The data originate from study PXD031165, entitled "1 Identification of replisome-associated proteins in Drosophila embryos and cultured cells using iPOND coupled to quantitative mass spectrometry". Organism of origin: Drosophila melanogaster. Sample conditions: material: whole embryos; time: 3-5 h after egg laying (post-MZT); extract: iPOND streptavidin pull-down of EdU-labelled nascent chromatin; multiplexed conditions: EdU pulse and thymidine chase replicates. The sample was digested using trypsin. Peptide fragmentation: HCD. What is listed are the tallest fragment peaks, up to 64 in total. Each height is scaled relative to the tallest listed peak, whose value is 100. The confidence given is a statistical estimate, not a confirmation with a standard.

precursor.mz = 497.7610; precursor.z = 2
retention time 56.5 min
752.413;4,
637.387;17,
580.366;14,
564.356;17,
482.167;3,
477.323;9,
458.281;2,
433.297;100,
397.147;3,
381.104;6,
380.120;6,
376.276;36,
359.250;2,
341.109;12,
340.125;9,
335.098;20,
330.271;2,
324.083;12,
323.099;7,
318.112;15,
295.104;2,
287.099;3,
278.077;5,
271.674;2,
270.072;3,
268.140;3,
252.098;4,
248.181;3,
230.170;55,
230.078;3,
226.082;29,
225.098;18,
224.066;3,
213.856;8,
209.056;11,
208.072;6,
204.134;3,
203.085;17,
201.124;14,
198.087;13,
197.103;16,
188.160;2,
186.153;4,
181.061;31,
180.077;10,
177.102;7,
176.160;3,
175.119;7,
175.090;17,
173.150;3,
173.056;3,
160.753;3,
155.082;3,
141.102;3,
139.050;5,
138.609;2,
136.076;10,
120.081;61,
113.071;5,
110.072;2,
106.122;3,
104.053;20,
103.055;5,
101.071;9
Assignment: QNDGFGK[TMT6plex] - 99%
Mods: a TMT 6/10/11-plex tag on K7
Chemical formula: C40[13C]4H68N11[15N]O14
Mass error: -0.8 ppm
Protein match: Vitellogenin-1 (Yp1, P02843)
Protein positions: 378-384
Organism: Drosophila melanogaster
Order not shown by the fragments: Q1-N2
Explained peaks: 376.276 is y1+; 433.297 is y2+; 580.366 is y3+; 637.387 is y4+; 752.413 is y5+; 359.250 is y1-NH3+; 225.098 is b2-H2O+; 226.082 is b2-NH3+; 340.125 is b3-H2O+; 341.109 is b3-NH3+; 397.147 is b4-H2O+; 101.071 is a1+; 173.056 is internal-DG; 230.078 is internal-ND; 287.099 is internal-NDG; 120.081 is imm F; 230.170 is cleaved tag